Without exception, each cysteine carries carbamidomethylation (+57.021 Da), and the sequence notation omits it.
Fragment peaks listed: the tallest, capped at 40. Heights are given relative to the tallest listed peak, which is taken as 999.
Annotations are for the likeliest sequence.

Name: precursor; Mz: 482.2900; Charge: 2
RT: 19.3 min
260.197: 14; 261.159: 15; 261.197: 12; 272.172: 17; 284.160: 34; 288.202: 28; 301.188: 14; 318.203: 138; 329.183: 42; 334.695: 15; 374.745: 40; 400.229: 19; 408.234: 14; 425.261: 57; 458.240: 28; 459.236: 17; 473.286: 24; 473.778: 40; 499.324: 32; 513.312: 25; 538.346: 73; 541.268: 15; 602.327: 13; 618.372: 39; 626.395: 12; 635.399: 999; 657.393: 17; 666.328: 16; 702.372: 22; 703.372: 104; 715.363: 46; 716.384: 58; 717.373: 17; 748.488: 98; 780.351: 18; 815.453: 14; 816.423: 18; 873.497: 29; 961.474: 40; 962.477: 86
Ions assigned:
- 288.20: y2+
- 425.26: y3+
- 538.35: y4+
- 635.40: y5+
- 318.20: y5++
- 748.49: y6+
- 374.75: y6++
- 329.18: b3+
- 408.23: y3-NH3+
- 618.37: y5-NH3+
- 301.19: a3+
- 473.29: p-H2O++
- 473.78: p-NH3++
Leading candidate: TNIPLHLR
Probability correct: 99%
PTMs: none
Mass error: -0.7 ppm
Matched intensity: 68%
Cleavages seen: 5 of 7
Stretches of unproven order: T1-N2, L7-R8

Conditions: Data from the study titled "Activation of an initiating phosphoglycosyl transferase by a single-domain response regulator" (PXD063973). The sample was taken from Myxococcus xanthus DK 1622. The enzyme used for digestion was trypsin. Instrument = Orbitrap Exploris 480; fragmentation = HCD.